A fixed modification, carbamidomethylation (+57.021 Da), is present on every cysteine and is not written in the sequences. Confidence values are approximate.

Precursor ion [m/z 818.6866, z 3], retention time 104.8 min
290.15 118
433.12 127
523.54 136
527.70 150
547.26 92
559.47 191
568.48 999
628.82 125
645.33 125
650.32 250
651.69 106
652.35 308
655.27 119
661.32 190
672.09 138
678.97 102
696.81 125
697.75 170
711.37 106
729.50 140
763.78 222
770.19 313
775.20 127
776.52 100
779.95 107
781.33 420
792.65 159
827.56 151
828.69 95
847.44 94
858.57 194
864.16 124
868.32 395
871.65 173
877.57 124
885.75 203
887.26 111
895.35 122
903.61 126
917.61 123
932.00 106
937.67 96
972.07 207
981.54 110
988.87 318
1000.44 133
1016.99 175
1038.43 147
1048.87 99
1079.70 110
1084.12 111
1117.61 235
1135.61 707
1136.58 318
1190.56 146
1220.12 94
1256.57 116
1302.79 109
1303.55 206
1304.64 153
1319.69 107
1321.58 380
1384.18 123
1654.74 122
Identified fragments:
290.15,y2
568.48,y10^2
650.32,y5
696.81,y13^2
770.19,y14^2
781.33,y6
868.32,y7
981.54,y8
1038.43,y9
1117.61,y10-H2O
1135.61,y10
1136.58,y10 iso1
1319.69,b12
Possible peptides:
1) M[Oxidation]YSVN[Ammonia-loss]GYTFGSLPGLSMCAEDR	35%

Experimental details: Derived from Homo sapiens. Sample details: material: blood plasma, immunodepleted of 14 abundant proteins. Digestion: trypsin. The instrument was LTQ Orbitrap Elite, and the fragmentation method was CID. Expect fragment mass errors of up to 0.5 m/z.